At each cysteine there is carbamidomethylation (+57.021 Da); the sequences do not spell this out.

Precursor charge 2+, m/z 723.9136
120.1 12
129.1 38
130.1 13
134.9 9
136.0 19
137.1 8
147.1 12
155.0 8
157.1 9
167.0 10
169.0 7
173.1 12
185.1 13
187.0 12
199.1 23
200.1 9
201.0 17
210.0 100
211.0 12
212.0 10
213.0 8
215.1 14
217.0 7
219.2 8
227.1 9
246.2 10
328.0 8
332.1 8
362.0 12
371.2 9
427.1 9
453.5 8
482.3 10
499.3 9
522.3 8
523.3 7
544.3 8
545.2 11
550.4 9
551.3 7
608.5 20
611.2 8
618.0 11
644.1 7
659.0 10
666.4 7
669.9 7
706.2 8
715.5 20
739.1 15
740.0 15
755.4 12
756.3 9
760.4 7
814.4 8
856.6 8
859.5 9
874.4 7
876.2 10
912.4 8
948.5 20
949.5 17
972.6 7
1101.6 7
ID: KLEQPSLEYLVK
How sure: fairly high, 90%
Elemental formula: C67H111N15O20 | Share of listed intensity explained: 18%
Fragment ions:
- 129.1: y1-H2O
- 136.0: imm Y
- 147.1: y1
- 246.2: y2
- 371.2: b3
- 482.3: b4-NH3
- 499.3: b4
- 522.3: y4
- 666.4: b6-NH3
- 948.5: y8

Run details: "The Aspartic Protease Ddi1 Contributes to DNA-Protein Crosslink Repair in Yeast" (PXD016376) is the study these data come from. The biological material was derived from Saccharomyces cerevisiae. The sample: material: chromatin fraction. The protease used was trypsin. Instrument: Orbitrap Fusion (fragmentation by HCD). Fragments were measured at unit resolution, so match them within 0.5 m/z.